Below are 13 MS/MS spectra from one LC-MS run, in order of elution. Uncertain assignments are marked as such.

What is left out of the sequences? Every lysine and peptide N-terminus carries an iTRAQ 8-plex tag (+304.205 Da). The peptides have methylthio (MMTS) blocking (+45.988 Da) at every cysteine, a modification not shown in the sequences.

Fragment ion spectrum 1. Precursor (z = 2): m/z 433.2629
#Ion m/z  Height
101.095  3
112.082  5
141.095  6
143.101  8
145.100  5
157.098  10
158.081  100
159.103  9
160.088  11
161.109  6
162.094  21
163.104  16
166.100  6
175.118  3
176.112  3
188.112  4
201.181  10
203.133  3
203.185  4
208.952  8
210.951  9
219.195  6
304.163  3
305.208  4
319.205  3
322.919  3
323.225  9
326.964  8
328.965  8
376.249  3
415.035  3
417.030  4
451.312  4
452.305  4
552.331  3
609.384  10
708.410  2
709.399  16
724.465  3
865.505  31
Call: no confident match

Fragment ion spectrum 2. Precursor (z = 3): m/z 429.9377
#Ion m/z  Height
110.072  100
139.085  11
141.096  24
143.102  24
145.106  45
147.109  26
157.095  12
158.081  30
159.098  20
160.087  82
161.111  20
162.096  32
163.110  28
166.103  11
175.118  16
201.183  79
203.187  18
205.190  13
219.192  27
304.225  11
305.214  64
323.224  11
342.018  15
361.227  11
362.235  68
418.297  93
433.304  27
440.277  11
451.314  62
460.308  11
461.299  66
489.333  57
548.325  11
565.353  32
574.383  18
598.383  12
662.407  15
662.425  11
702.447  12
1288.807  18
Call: unassigned

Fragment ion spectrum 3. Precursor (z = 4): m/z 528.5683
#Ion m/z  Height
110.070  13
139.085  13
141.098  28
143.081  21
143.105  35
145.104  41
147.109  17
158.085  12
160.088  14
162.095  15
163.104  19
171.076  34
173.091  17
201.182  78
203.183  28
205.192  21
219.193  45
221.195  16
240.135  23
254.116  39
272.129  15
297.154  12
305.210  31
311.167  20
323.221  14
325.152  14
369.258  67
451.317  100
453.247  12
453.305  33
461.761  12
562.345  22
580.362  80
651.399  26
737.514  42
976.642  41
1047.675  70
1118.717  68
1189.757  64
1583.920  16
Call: unidentified

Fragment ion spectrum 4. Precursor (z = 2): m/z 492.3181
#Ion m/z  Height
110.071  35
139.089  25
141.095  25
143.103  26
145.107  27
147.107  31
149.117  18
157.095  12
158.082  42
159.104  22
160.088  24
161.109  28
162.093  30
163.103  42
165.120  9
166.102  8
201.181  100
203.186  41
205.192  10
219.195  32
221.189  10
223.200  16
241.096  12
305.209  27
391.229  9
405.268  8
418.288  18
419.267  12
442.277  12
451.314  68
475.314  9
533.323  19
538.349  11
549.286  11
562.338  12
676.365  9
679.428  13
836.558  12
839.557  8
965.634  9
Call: no peptide assigned

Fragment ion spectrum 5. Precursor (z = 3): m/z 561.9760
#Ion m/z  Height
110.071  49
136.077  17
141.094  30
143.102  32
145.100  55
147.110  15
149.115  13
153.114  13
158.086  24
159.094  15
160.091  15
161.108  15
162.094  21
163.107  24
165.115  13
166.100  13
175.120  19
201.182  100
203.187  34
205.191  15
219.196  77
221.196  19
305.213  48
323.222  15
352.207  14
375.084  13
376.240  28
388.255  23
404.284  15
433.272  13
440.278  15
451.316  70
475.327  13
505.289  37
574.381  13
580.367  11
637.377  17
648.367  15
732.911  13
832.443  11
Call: no reliable match

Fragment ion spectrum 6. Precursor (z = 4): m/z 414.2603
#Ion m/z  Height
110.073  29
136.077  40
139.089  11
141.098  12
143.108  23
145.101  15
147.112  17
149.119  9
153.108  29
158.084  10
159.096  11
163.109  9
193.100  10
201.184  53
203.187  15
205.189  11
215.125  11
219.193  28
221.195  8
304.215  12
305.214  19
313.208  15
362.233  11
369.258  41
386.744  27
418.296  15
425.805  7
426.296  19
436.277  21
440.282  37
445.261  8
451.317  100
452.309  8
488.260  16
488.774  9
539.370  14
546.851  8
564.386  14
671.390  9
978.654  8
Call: none found

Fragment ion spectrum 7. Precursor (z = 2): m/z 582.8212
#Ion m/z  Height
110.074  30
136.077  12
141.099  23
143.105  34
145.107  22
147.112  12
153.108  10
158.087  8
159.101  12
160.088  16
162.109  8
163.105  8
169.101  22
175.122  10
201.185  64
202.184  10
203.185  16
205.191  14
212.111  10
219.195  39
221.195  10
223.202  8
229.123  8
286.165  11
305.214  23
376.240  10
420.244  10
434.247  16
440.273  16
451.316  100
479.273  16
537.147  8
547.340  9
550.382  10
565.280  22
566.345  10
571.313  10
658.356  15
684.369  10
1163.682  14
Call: unidentified

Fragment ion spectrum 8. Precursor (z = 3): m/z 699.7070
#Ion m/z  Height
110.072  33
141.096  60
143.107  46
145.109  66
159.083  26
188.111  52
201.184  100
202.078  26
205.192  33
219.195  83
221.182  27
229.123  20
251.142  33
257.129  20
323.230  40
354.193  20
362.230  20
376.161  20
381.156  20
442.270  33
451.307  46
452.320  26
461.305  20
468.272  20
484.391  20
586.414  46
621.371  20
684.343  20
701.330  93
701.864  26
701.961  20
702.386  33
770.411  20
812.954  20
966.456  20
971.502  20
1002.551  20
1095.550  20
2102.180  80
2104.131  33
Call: no reliable match

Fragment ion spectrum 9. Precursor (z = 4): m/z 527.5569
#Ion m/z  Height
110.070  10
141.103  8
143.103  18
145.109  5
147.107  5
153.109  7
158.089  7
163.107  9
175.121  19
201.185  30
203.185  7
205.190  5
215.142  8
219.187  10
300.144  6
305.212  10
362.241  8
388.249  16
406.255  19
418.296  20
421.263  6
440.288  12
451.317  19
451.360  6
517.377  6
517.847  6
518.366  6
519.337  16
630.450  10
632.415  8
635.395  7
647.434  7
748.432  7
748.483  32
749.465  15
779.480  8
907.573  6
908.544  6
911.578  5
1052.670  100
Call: unknown

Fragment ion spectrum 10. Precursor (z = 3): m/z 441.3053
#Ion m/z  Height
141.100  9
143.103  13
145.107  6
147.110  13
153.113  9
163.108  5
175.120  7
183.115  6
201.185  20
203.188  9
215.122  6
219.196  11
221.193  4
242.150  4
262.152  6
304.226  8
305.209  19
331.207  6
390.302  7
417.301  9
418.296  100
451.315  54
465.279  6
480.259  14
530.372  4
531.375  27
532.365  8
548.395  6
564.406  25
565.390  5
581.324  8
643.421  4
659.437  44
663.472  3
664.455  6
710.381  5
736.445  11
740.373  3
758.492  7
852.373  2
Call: IIGAVLK
Estimated probability: 75%
What each peak is:
m/z 451.32: y1
m/z 564.41: y2
m/z 663.47: y3
m/z 418.30: b1
m/z 531.38: b2
m/z 659.44: b4
m/z 390.30: a1
m/z 242.15: internal-IGA
m/z 305.21: intact tag

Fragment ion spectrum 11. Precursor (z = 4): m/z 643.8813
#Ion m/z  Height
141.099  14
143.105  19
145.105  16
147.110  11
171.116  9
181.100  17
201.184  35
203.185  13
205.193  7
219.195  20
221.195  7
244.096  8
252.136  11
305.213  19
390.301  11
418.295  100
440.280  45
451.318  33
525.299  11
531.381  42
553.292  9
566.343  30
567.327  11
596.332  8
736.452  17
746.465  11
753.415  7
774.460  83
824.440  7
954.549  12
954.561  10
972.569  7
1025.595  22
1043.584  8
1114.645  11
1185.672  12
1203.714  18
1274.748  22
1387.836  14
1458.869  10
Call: LAGEVARSPLKEFDK
Estimated probability: 50%
What each peak is:
m/z 451.32: y1
m/z 566.34: y2
m/z 1274.75: y5
m/z 1387.84: y6
m/z 418.30: b1
m/z 774.46: b5
m/z 1185.67: b9
m/z 824.44: y4-H2O
m/z 390.30: a1
m/z 746.47: a5
m/z 305.21: intact tag

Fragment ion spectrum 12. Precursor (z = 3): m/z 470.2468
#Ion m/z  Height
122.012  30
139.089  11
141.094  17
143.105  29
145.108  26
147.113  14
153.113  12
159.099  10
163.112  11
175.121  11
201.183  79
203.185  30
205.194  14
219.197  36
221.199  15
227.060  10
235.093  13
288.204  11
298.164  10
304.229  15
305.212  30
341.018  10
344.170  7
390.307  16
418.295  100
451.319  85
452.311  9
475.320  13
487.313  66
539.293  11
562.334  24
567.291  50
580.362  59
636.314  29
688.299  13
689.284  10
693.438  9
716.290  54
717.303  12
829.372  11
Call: unassigned

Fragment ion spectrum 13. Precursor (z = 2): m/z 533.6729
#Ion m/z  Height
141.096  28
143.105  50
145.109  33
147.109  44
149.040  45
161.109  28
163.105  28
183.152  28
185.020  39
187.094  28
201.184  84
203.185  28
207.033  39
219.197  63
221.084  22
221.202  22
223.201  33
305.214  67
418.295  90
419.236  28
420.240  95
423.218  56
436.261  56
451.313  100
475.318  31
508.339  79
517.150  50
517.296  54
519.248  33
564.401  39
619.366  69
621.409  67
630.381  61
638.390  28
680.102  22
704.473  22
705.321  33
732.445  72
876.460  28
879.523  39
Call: no peptide assigned

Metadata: The sample material stems from Homo sapiens. Sample details: strain: Calu-3; material: cells. Digestion: trypsin. Measurements were performed with TripleTOF 5600 as the instrument.